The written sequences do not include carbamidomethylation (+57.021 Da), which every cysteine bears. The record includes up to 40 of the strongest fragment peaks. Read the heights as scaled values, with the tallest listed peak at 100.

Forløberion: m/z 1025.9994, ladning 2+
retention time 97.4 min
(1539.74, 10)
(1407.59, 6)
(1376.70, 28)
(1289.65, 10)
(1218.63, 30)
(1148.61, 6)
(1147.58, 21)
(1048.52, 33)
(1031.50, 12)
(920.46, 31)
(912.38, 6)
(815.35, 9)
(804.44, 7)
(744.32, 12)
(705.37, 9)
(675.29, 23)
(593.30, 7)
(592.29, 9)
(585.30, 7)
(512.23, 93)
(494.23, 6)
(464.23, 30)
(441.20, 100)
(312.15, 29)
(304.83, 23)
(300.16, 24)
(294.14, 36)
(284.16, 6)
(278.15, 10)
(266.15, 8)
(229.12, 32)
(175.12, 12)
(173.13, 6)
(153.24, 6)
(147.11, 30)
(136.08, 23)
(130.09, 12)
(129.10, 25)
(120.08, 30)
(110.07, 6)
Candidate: (-17.03)-QTVEAYSAAVQSQLQWMK [99%]
Elemental formula: C91H139N23O29S; Intensity explained: 84%; Protein: Microtubule-actin cross-linking factor 1, isoforms 1/2/3/4/5 (MACF1, Q9UPN3); Species: Homo sapiens; Order taken from the database: Q1-V3, S12-Q13
Annotation:
147.11,y1 +K
278.15,y2 +M
464.23,y3 +W
592.29,y4 +Q
705.37,y5 +L
920.46,y7 +SQ
1048.52,y8 +Q
1147.58,y9 +V
1218.63,y10 +A
1289.65,y11 +A
1376.70,y12 +S
1539.74,y13 +Y
312.15,b3 +(-17.03)-QTV
441.20,b4 +E
512.23,b5 +A
675.29,b6 +Y
129.10,y1-H2O
130.09,y1-NH3
1031.50,y8-NH3
294.14,b3-H2O
494.23,b5-H2O
744.32,b7-H2O
815.35,b8-H2O
284.16,a3
229.12,int VE
300.16,int VEA
136.08,imm(Y)

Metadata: Source organism: Homo sapiens. Recorded for this sample: material: liver tissue; method: LC-MS/MS, Q Exactive HF. The digestion used trypsin. Fragmented by HCD.